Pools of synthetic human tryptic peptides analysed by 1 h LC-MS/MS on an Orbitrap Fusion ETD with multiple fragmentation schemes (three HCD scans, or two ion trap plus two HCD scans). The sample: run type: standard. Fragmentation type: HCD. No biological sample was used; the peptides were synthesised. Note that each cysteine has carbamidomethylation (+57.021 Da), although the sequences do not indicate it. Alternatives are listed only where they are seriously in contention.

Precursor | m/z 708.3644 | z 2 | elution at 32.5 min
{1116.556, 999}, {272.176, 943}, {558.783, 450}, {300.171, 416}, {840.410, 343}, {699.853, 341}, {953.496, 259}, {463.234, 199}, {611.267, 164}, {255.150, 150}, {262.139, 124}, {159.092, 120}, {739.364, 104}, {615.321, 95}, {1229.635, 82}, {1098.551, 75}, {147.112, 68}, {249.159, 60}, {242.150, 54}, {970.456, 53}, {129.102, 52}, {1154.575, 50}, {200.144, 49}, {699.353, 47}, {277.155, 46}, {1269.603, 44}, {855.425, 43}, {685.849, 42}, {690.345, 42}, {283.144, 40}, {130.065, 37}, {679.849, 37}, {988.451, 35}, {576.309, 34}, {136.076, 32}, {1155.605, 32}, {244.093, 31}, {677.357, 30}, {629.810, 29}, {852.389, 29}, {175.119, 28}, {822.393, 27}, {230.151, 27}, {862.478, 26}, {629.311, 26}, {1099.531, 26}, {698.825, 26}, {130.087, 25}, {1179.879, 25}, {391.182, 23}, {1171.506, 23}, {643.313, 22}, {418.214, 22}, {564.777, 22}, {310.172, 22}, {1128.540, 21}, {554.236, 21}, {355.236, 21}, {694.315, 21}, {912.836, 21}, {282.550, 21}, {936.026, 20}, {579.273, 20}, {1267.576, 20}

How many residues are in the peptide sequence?
Number of residues: 11.

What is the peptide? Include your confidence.
WIYITKGYEDK
Estimated confidence: almost certain

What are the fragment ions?
129.102 → y1-H2O
130.087 → y1-NH3
136.076 → Y immonium
147.112 → y1
159.092 → W immonium
230.151 → int TK
249.159 → int IY-CO
262.139 → y2
272.176 → a2
277.155 → int IY
300.171 → b2
391.182 → y3
463.234 → b3
554.236 → y4
558.783 → y9 2+
576.309 → b4
611.267 → y5
615.321 → y10 2+
677.357 → b5
699.353 → parent-H2O 2+
699.853 → parent-NH3 2+
739.364 → y6
822.393 → y7-H2O
840.410 → y7
862.478 → b7
953.496 → y8
1098.551 → y9-H2O
1099.531 → y9-NH3
1116.556 → y9
1154.575 → b9
1229.635 → y10
1269.603 → b10

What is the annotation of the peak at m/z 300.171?
The peak at m/z 300.171 is the ion b2, which here means the first 2 residues (WI), charge 1+.